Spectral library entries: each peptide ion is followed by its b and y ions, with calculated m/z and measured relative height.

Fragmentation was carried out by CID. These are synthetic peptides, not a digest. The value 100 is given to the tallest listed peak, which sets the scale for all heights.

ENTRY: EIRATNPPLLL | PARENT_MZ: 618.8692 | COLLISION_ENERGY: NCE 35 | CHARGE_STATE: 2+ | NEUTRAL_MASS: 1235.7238
peak|Product m/z|Intensity [%]|ion
1|245.186|5|y2
2|391.711|3|b7(2+)
3|399.235|1|b3
4|440.238|2|b8(2+)
5|455.323|1|y4
6|496.780|15|b9(2+)
7|497.806|4|y9(2+)
8|552.376|37|y5
9|553.322|100|b10(2+)
10|554.348|33|y10(2+)
11|571.320|3|b5
12|666.419|6|y6
13|685.363|37|b6
14|838.503|1|y8
15|992.552|14|b9
16|994.604|3|y9

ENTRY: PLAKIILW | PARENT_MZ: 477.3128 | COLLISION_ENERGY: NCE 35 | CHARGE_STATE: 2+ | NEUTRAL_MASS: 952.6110
peak|Product m/z|Intensity [%]|ion
1|205.097|61|y1
2|205.642|6|b4(2+)
3|211.144|28|b2
4|262.184|3|b5(2+)
5|282.181|7|b3
6|318.181|24|y2
7|372.244|10|y6(2+)
8|375.268|16|b7(2+)
9|410.276|14|b4
10|428.786|2|y7(2+)
11|431.265|15|y3
12|523.360|5|b5
13|544.349|2|y4
14|636.444|45|b6
15|672.444|7|y5
16|743.481|82|y6
17|749.528|100|b7
18|856.565|15|y7

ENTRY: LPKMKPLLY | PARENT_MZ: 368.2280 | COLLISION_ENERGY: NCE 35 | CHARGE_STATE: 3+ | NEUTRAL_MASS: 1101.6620
peak|Product m/z|Intensity [%]|ion
1|182.081|22|y1
2|295.165|1|y2
3|404.759|12|b7(2+)
4|461.301|100|b8(2+)
5|495.296|13|y8(2+)
6|808.511|3|b7

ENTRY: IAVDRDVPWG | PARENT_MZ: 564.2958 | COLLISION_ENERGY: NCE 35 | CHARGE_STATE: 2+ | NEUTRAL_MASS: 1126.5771
peak|Product m/z|Intensity [%]|ion
1|185.128|2|b2
2|262.119|3|y2
3|284.197|13|b3
4|359.171|72|y3
5|433.740|9|b8(2+)
6|458.240|2|y4
7|472.235|5|y8(2+)
8|507.754|1|y9(2+)
9|526.780|27|b9(2+)
10|555.325|7|b5
11|573.267|2|y5
12|670.352|2|b6
13|769.420|100|b7
14|844.395|3|y7
15|866.473|2|b8
16|943.463|8|y8

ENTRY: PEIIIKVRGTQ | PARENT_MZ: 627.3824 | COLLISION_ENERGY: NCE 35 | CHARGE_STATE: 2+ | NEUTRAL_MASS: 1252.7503
peak|Product m/z|Intensity [%]|ion
1|227.103|16|b2
2|340.187|56|b3
3|401.251|8|y7(2+)
4|453.271|52|b4
5|457.793|24|y8(2+)
6|461.247|28|y4
7|475.313|16|b8(2+)
8|554.348|56|b10(2+)
9|560.315|64|y5
10|566.355|24|b5
11|578.856|4|y10(2+)
12|688.410|92|y6
13|694.450|16|b6
14|793.518|12|b7
15|801.494|100|y7
16|914.578|40|y8
17|949.619|12|b8
18|1107.688|32|b10

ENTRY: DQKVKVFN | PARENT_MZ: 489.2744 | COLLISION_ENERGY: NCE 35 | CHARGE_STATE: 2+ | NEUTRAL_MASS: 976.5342
peak|Product m/z|Intensity [%]|ion
1|244.093|10|b2
2|280.129|6|y2
3|367.732|6|y6(2+)
4|372.188|3|b3
5|379.198|2|y3
6|423.248|100|b7(2+)
7|431.761|53|y7(2+)
8|471.256|12|b4
9|507.293|11|y4
10|599.351|2|b5
11|606.361|23|y5
12|698.420|6|b6
13|734.456|22|y6
14|845.488|7|b7

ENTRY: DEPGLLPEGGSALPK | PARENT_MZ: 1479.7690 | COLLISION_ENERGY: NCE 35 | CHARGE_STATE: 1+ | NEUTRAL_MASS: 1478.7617
peak|Product m/z|Intensity [%]|ion
1|515.319|1|y5
2|572.340|2|y6
3|625.319|2|b6
4|629.362|11|y7
5|851.415|2|b8
6|855.457|62|y9
7|908.436|1|b9
8|965.457|2|b10
9|968.541|11|y10
10|1052.490|2|b11
11|1081.625|3|y11
12|1123.527|12|b12
13|1138.647|8|y12
14|1235.699|100|y13
15|1236.611|48|b13
16|1364.742|61|y14

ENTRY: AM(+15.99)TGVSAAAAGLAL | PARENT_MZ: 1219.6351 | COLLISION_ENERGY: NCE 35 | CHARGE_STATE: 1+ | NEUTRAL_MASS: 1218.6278
peak|Product m/z|Intensity [%]|ion
1|586.356|2|y7
2|634.286|2|b7
3|657.393|2|y8
4|705.324|3|b8
5|744.425|4|y9
6|776.361|8|b9
7|843.493|3|y10
8|847.398|17|b10
9|900.515|5|y11
10|904.419|14|b11
11|1001.563|4|y12
12|1017.503|95|b12
13|1088.541|100|b13

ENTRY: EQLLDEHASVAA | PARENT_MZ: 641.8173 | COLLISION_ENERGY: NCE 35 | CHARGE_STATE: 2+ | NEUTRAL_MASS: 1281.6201
peak|Product m/z|Intensity [%]|ion
1|258.108|5|b2
2|260.160|5|y3
3|342.669|2|y7(2+)
4|371.193|7|b3
5|418.230|2|y5
6|433.206|2|b7(2+)
7|456.725|2|y9(2+)
8|468.725|6|b8(2+)
9|484.277|10|b4
10|512.241|8|b9(2+)
11|513.267|21|y10(2+)
12|555.289|12|y6
13|561.775|40|b10(2+)
14|577.296|7|y11(2+)
15|597.293|100|b11(2+)
16|599.304|10|b5
17|684.331|7|y7
18|728.346|2|b6
19|799.358|27|y8
20|865.405|3|b7
21|912.442|17|y9
22|936.442|5|b8
23|1023.474|12|b9
24|1025.526|15|y10
25|1122.543|25|b10

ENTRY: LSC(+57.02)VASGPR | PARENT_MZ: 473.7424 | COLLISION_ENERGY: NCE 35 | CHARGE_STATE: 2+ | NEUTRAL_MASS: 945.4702
peak|Product m/z|Intensity [%]|ion
1|175.119|2|y1
2|201.123|16|b2
3|272.172|7|y2
4|329.193|38|y3
5|361.154|14|b3
6|373.684|100|y7(2+)
7|416.225|49|y4
8|417.200|24|y8(2+)
9|460.222|22|b4
10|487.262|87|y5
11|531.260|17|b5
12|586.331|47|y6
13|618.292|12|b6
14|675.313|3|b7
15|746.361|59|y7
16|772.366|1|b8
17|833.393|14|y8

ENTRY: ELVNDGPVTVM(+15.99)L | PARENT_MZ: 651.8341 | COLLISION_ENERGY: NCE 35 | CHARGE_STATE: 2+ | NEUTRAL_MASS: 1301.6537
peak|Product m/z|Intensity [%]|ion
1|243.134|7|b2
2|279.137|53|y2
3|342.202|13|b3
4|378.206|23|y3
5|456.245|13|b4
6|479.253|93|y4
7|571.272|43|b5
8|578.322|100|y5
9|628.294|47|b6
10|675.375|30|y6
11|725.346|20|b7
12|732.396|23|y7
13|824.415|100|b8
14|847.423|20|y8
15|925.463|20|b9
16|961.466|13|y9
17|1024.531|53|b10
18|1060.534|10|y10
19|1171.566|17|b11
20|1173.618|7|y11

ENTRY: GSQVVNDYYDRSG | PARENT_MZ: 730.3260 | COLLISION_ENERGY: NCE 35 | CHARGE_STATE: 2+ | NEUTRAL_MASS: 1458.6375
peak|Product m/z|Intensity [%]|ion
1|273.119|9|b3
2|319.172|9|y3
3|372.188|24|b4
4|434.199|23|y4
5|438.180|1|y7(2+)
6|471.256|29|b5
7|544.736|2|y9(2+)
8|585.299|9|b6
9|594.270|3|y10(2+)
10|597.263|39|y5
11|649.294|66|b11(2+)
12|658.299|24|y11(2+)
13|692.810|41|b12(2+)
14|700.326|12|b7
15|701.815|5|y12(2+)
16|760.326|22|y6
17|863.389|16|b8
18|875.353|27|y7
19|989.396|100|y8
20|1026.453|12|b9
21|1088.464|58|y9
22|1141.480|7|b10
23|1187.533|21|y10
24|1297.581|4|b11